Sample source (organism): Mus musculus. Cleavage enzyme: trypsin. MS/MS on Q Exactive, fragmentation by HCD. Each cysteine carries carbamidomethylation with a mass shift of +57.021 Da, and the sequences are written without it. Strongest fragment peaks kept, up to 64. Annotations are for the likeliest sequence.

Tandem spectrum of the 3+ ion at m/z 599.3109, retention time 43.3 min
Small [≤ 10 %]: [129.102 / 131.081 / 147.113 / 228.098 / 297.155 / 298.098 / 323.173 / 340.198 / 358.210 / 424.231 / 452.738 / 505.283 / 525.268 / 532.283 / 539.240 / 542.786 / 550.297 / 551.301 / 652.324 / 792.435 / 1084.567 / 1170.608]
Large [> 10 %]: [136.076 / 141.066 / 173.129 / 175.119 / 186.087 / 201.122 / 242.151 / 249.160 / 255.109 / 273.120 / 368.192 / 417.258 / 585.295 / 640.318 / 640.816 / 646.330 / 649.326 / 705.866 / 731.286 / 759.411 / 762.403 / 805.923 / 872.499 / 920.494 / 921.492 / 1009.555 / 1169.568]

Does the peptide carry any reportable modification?
Yes. Modification(s): a diglycine remnant of ubiquitin on K14.

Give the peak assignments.
internal SI-CO = 173.129 | y1 = 175.119 | b3 = 186.087 | internal SI = 201.122 | internal IQ = 242.151 | b4-H2O = 255.109 | b4 = 273.120 | internal CH = 298.098 | b5-H2O = 368.192 | y2 = 417.258 | y7++ = 505.283 | y3 = 532.283 | internal IQCH = 539.240 | y8++ = 585.295 | y9-H2O++ = 640.318 | y9-NH3++ = 640.816 | y4 = 646.330 | y9++ = 649.326 | y10++ = 705.866 | y5 = 759.411 | y11++ = 762.403 | y12++ = 805.923 | y6 = 872.499 | y7 = 1009.555

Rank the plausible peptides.
GGASIIQCHILNDK[+114.0429]R [high]

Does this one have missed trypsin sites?
None were missed.

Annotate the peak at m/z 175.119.
The ion y1 gives the peak at m/z 175.119; it corresponds to the last residue (R), charge 1+.

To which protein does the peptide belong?
WD repeat-containing protein 48 (Wdr48, Q8BH57), residues 359 to 373.